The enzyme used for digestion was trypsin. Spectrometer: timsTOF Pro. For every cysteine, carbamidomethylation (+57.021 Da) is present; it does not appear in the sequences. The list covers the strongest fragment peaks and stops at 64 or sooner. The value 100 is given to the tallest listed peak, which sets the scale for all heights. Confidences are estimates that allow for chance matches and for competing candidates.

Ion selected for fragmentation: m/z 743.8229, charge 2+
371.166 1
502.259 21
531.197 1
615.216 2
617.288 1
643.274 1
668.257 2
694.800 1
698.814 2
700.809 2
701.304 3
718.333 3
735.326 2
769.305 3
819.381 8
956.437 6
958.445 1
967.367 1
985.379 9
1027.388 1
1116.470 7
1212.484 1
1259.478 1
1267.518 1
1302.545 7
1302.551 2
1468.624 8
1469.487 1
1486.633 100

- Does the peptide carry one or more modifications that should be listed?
  Modifications to report: none.

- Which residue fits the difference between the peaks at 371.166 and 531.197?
  The observed gap, 160.031, agrees with the residue mass of cysteine (C) with carbamidomethylation, 160.031.

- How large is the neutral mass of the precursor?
  1485.631 Da = 2 × (m/z − 1.00728).

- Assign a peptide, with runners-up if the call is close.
  1) SPWCHTTDPETR | 99%

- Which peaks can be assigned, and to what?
  371.166: b3, 502.259: y4, 531.197: b4, 617.288: y5, 668.257: b5, 701.304: y6-NH3, 718.333: y6, 769.305: b6, 819.381: y7, 956.437: y8, 967.367: b8-H2O, 985.379: b8, 1116.470: y9, 1302.551: y10, 1486.633: precursor

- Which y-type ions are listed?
  y4, y5, y6, y7, y8, y9 and y10.

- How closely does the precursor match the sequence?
  With a calculated m/z of 743.8226, the error comes to +0.4 ppm.

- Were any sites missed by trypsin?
  No.

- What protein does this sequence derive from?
  Plasminogen (LOC113114833, A0A6P6QW07, Carassius auratus), residues 339 to 350; it is shared, with other genes numbering 11.